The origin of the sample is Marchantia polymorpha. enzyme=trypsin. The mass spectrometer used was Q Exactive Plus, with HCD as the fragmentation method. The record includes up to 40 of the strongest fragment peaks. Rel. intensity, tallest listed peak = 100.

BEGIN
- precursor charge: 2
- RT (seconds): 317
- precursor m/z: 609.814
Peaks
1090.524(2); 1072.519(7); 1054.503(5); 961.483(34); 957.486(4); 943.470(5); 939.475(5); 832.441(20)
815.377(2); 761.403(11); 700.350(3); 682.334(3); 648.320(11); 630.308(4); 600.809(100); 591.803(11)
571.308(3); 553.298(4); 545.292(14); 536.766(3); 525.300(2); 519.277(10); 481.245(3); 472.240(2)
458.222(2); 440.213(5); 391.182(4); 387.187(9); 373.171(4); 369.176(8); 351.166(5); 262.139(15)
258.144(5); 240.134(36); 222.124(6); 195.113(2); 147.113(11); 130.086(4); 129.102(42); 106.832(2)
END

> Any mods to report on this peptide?
None to report.

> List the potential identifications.
- EKEALEKEDK [99%]

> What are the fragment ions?
- 600.809: parent-H2O^2
- 129.102: y1-H2O
- 240.134: b2-H2O
- 961.483: y8
- 832.441: y7
- 262.139: y2
- 545.292: y9^2
- 761.403: y6
- 648.320: y5
- 147.113: y1
- 519.277: y4
- 387.187: b3
- 369.176: b3-H2O
- 1072.519: b9
- 258.144: b2
- 943.470: y8-H2O
- 939.475: b8-H2O
- 1054.503: b9-H2O
- 440.213: b4-H2O
- 391.182: y3
- 130.086: y1-NH3
- 373.171: y3-H2O
- 630.308: y5-H2O
- 957.486: b8
- 553.298: b5-H2O
- 536.766: b9^2
- 700.350: b6
- 571.308: b5
- 682.334: b6-H2O
- 481.245: y8^2
- 472.240: y8-H2O^2
- 458.222: b4

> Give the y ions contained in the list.
y1, y2, y3, y4, y5, y6, y7, y8 and y9.

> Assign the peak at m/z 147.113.
Ion y1 is the peak at m/z 147.113: the last residue (K), charge 1+.